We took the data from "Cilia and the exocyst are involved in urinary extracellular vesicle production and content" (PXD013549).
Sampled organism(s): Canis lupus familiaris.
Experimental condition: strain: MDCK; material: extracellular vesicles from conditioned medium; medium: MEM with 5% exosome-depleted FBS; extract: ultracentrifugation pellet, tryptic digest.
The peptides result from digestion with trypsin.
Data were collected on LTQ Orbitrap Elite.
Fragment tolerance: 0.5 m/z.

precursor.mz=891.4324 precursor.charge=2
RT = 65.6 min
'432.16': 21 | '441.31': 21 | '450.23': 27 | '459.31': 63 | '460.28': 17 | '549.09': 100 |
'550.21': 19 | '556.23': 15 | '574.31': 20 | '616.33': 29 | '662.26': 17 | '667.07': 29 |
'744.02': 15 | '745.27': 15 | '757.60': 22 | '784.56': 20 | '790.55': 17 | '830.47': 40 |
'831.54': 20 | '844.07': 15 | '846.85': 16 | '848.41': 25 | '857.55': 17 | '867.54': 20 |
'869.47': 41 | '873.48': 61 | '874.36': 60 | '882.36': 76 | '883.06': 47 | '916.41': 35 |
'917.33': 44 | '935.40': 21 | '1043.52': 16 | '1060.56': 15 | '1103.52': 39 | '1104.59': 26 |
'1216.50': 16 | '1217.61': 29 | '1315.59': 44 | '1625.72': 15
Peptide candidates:
- [+57.0215]-YTQVLWSGSEDQRR, moderate
Observed mass: 1780.850 Da
Peak identities:
'432.16': 21 <b3-H2O> | '441.31': 21 <y3-H2O> | '450.23': 27 <b3> | '459.31': 63 <y3> | '460.28': 17 <y3 M+1> | '549.09': 100 <b4> |
'550.21': 19 <b4 M+1> | '556.23': 15 <y4-H2O> | '574.31': 20 <y4> | '616.33': 29 <n/a> | '662.26': 17 <b5> | '667.07': 29 <y11^2> |
'744.02': 15 <n/a> | '745.27': 15 <n/a> | '757.60': 22 <n/a> | '784.56': 20 <n/a> | '790.55': 17 <y6> | '830.47': 40 <b6-H2O> |
'831.54': 20 <b6-H2O M+1> | '844.07': 15 <n/a> | '846.85': 16 <n/a> | '848.41': 25 <b6> | '857.55': 17 <n/a> | '867.54': 20 <n/a> |
'869.47': 41 <n/a> | '873.48': 61 <n/a> | '874.36': 60 <n/a> | '882.36': 76 <precursor-H2O^2> | '883.06': 47 <n/a> | '916.41': 35 <n/a> |
'917.33': 44 <n/a> | '935.40': 21 <b7> | '1043.52': 16 <n/a> | '1060.56': 15 <n/a> | '1103.52': 39 <y9-NH3> | '1104.59': 26 <y9-NH3 M+1> |
'1216.50': 16 <y10-NH3> | '1217.61': 29 <n/a> | '1315.59': 44 <y11-NH3> | '1625.72': 15 <n/a>